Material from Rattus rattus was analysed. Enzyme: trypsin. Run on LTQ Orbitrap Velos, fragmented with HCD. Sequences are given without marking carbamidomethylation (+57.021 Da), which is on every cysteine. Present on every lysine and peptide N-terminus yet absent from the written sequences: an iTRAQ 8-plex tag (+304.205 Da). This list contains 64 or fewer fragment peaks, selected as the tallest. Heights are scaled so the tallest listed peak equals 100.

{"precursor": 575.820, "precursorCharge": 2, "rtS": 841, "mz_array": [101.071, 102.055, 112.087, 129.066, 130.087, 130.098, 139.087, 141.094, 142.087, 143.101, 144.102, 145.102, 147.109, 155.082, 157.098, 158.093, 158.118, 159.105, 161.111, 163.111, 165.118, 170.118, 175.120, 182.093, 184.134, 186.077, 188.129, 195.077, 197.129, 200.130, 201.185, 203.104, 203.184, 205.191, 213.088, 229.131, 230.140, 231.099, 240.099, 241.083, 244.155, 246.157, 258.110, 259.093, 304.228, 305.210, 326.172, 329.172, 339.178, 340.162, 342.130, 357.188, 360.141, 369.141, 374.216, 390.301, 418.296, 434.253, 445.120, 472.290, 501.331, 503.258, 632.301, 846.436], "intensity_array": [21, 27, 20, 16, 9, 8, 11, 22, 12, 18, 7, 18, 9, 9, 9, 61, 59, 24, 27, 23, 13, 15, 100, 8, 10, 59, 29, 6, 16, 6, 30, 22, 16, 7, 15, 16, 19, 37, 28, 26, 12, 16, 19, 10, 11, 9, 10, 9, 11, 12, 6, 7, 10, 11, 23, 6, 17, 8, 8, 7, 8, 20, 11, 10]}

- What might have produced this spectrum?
  ITEEQAR, 99%

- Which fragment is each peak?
  y1 = 175.120, y1-17 = 158.093, immonium E = 102.055, y3 = 374.216, immonium Q = 101.071, y4 = 503.258, immonium R-17 = 112.087, b1 = 418.296, y2 = 246.157, y2-17 = 229.131, y5 = 632.301, int. TEE = 360.141, whole tag = 305.210, b2-18 = 501.331, y3-17 = 357.188, int. TEE-18 = 342.130, a1 = 390.301

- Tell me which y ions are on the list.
  y1, y2, y3, y4 and y5.

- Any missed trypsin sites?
  Zero missed sites.

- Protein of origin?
  Disks large homolog 4 (Dlg4, P31016, Rattus norvegicus), residues 665 to 671; the same sequence is also encoded elsewhere (other genes: 2).